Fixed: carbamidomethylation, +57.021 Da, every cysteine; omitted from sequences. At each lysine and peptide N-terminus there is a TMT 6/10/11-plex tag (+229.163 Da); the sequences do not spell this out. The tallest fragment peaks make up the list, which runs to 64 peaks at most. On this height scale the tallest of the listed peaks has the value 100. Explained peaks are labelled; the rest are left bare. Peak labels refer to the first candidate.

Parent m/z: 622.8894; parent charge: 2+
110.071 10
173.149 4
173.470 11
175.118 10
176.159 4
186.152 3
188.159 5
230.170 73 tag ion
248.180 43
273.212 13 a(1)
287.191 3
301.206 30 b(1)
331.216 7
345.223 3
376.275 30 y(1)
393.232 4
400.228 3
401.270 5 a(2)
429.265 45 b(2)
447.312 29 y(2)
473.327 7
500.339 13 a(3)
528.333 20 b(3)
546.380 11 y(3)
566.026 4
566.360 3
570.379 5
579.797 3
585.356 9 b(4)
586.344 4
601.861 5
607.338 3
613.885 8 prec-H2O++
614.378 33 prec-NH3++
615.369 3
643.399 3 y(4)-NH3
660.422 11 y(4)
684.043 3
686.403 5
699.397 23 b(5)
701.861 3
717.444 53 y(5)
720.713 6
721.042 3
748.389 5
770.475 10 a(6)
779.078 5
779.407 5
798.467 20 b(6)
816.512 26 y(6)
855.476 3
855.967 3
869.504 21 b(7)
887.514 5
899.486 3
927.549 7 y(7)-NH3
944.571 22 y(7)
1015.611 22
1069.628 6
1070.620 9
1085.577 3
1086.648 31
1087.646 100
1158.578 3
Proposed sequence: AQVGNVAK (99%)
Calculated mass: 1243.7654 Da
Measured neutral mass: 1243.764 Da
Stretches of unproven order: none

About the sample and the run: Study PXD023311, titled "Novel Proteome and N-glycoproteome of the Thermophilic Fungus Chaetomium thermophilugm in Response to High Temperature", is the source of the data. This sample is of Thermochaetoides thermophila origin. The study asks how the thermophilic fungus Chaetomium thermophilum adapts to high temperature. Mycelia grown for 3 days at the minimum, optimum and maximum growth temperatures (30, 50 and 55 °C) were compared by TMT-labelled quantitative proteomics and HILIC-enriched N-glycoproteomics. Experimental condition: strain: CGMCC 3.17990; material: mycelium; medium: CCM medium; time: 3 days growth; temperature: 30, 50 and 55 °C mixed in one TMT set; fraction: 13. The proteins had been digested by trypsin. Fragmentation by HCD; spectra measured on Q Exactive Plus.